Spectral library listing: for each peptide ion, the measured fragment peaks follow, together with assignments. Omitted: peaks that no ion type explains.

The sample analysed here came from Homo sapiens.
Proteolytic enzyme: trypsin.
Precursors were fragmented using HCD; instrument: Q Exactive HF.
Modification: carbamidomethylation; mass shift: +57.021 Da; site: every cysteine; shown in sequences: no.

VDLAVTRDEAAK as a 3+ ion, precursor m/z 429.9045
    102.055, 157 <Imm-E>
    129.103, 999 <y1-H2O>
    130.087, 306 <y1-NH3>
    147.113, 599 <y1>
    187.109, 168 <a2>
    201.124, 283 <y2-NH3>
    215.102, 151 <b2>
    218.150, 138 <y2>
    300.155, 129 <int. DLA>
    369.226, 380 <b7-H2O^2>
    480.762, 252 <y9^2>
    537.303, 335 <y10^2>
    594.816, 355 <y11^2>
    790.406, 89 <y7>
    889.469, 96 <y8>
    960.507, 114 <y9>
ID confidence: 0.99

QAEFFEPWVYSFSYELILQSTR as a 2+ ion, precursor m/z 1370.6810
    200.103, 87 <b2>
    267.150, 41 <int. FF-CO>
    277.119, 120 <int. EF>
    284.140, 77 <int. PW>
    295.143, 38 <int. FF>
    311.136, 35 <b3-H2O>
    312.119, 57 <b3-NH3>
    329.147, 154 <b3>
    348.157, 48 <int. AEF>
    363.201, 71 <y3>
    383.209, 77 <int. PWV>
    424.187, 41 <int. EFF>
    458.204, 45 <b4-H2O>
    459.188, 154 <b4-NH3>
    476.215, 55 <b4>
    491.256, 57 <y4>
    604.347, 147 <y5>
    605.261, 44 <b5-H2O>
    606.255, 79 <b5-NH3>
    623.280, 69 <b5>
    717.432, 61 <y6>
    734.315, 105 <b6-H2O>
    735.309, 58 <b6-NH3>
    752.322, 93 <b6>
    830.522, 66 <y7>
    959.546, 51 <y8>
    1122.623, 69 <y9>
    1134.529, 45 <b9>
    1209.652, 178 <y10>
    1339.686, 40 <y11-NH3>
    1356.715, 124 <y11>
    1361.672, 58 <precursor-H2O^2>
    1362.168, 120 <precursor-NH3^2>
    1443.749, 300 <y12>
    1606.819, 576 <y13>
    1705.886, 191 <y14>
    1891.981, 85 <y15>
    1971.995, 53 <y16-NH3>
    1989.019, 999 <y16>
    2100.033, 43 <y17-H2O>
    2118.075, 172 <y17>
    2265.156, 80 <y18>
    2412.200, 39 <y19>
ID confidence: 0.99

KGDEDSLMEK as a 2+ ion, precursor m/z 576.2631
    84.045, 93 <Imm-E-H2O>
    84.081, 766 <Imm-K-NH3>
    86.097, 517 <Imm-L/I>
    101.108, 68 <a1>
    102.055, 141 <Imm-E>
    104.053, 94 <Imm-M>
    129.102, 999 <y1-H2O>
    130.087, 206 <y1-NH3>
    147.113, 379 <y1>
    258.145, 190 <y2-H2O>
    276.155, 114 <y2>
    407.195, 96 <y3>
    567.760, 188 <precursor-NH3^2>
    607.315, 76 <y5>
    745.339, 99 <b7>
    876.378, 91 <b8>
    1005.418, 69 <b9>
    1023.432, 222 <y9>
ID confidence: 0.90